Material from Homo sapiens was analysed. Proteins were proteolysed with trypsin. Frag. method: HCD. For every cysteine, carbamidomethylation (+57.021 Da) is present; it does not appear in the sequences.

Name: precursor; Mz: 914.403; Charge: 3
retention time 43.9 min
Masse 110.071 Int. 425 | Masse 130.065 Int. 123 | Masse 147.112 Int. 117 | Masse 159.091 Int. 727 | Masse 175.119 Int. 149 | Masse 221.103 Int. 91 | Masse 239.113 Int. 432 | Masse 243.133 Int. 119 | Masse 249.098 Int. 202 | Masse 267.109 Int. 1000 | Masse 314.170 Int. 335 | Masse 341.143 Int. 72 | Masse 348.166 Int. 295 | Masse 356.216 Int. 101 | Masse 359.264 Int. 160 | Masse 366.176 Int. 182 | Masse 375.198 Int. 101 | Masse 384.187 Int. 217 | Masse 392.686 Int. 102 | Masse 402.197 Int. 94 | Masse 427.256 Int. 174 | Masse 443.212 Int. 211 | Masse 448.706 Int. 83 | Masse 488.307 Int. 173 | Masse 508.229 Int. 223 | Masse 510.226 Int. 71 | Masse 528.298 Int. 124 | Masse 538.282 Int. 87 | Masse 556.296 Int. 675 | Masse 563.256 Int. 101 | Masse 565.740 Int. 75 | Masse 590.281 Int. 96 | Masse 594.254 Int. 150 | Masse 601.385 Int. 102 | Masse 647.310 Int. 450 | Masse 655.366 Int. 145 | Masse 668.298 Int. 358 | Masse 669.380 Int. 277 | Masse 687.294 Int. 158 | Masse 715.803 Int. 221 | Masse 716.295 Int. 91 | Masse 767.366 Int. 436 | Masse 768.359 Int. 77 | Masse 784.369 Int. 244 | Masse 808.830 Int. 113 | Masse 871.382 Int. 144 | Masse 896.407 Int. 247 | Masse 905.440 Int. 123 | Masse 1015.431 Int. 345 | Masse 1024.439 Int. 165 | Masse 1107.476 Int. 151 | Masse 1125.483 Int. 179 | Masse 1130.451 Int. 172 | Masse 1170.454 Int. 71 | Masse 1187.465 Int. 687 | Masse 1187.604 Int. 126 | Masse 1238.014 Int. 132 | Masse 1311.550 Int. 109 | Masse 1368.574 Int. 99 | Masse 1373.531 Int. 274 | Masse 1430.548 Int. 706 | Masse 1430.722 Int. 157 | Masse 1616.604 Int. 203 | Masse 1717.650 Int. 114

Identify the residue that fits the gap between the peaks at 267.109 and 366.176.
Gap: 99.067 | Match: valine (V) | Residue mass: 99.068

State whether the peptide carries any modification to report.
Nope.

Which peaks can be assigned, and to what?
y1+ +R 175.119; y3+ +AE 375.198; y5+ +SQ 590.281; y6+ +G 647.310; y7+ +H 784.369; y7++ 392.686; y10++ +GSS 508.229; y11++ +D 565.740; y12++ +G 594.254; y13++ +W 687.294; y14++ +G 715.803; b2+ +HE 267.109; b3+ +V 366.176; b5+ +GS 510.226; b7+ +SA 668.298; b8+ +V 767.366; b8++ 384.187; b9+ +E 896.407; b9++ 448.706; b11++ +QT 563.256; y21-H2O++ 1107.476; b2-H2O+ 249.098; b3-H2O+ 348.166; a2+ 239.113; imm H 110.071; imm W 159.091

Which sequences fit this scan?
  HEVGSSAVEQTWGWGDGSSHGSQAER [0.99]

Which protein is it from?
Apolipoprotein B receptor (APOBR, Q0VD83), residues 90 to 115.

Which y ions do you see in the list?
y1, y3, y5, y6, y7, y10, y11, y12, y13 and y14.

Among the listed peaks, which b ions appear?
b2, b3, b5, b7, b8, b9 and b11.

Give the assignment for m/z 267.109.
The ion at m/z 267.109 is b2+, corresponding to the first 2 residues (HE), charge 1+.